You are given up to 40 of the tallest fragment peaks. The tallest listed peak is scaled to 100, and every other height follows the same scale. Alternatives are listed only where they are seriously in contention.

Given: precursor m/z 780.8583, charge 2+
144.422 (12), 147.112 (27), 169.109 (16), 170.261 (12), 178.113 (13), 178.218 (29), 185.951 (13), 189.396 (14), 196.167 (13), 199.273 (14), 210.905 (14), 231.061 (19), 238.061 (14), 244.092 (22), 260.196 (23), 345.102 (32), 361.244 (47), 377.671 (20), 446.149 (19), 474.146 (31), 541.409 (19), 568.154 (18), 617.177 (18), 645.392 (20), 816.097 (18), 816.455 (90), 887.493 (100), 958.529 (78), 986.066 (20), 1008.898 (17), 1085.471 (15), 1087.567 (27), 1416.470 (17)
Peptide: DDNEEAAGNGNITLK, probability 99%
PTMs: none; Error: -2.8 ppm; Share of listed intensity explained: 62%; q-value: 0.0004; Protein: Hypothetical lipoprotein (Fjoh_5006, A5F9W8); Position in protein: 24-38
Fragment matches:
- 147.11: y1
- 231.06: b2
- 244.09: NE internal
- 260.20: y2
- 345.10: b3
- 361.24: y3
- 446.15: a4
- 474.15: b4
- 645.39: y6
- 816.46: y8
- 887.49: y9
- 958.53: y10
- 1087.57: y11

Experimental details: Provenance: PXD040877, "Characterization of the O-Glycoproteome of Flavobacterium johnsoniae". Sampled organism(s): Flavobacterium johnsoniae UW101. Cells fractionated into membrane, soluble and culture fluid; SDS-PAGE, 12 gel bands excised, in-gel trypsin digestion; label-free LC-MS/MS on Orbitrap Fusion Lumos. Conditions of this sample: strain: UW101; extract: SDS-PAGE gel bands, trypsin digest. The protease used was trypsin. What were the spectra measured on? Orbitrap Fusion Lumos.